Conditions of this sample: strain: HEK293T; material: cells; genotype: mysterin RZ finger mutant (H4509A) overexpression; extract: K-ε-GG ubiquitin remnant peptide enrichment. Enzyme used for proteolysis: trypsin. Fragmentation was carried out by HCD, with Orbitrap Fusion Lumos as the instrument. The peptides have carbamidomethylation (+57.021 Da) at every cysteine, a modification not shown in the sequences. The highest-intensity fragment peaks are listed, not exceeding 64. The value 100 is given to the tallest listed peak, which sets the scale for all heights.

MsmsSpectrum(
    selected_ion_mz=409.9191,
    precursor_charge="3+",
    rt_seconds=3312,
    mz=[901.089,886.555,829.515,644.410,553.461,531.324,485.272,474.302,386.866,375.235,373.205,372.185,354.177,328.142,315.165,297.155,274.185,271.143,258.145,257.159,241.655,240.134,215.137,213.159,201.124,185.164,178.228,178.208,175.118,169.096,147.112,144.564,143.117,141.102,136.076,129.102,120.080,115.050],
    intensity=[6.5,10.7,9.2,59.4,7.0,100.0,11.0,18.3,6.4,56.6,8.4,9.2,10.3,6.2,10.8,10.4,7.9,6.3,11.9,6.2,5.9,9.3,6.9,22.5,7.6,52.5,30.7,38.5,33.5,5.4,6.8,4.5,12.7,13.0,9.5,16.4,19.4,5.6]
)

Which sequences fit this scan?
VLEK[GG]LGVTVR 99%

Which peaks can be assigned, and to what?
mz,ion
175.118,y1
185.164,a2
201.124,int VT
213.159,b2
240.134,int GVT-H2O
257.159,y2-NH3
258.145,int GVT
274.185,y2
354.177,int EK[GG]-H2O
372.185,int EK[GG]
375.235,y3
474.302,y4
485.272,int LEK[GG]
531.324,y5
644.410,y6
886.555,y7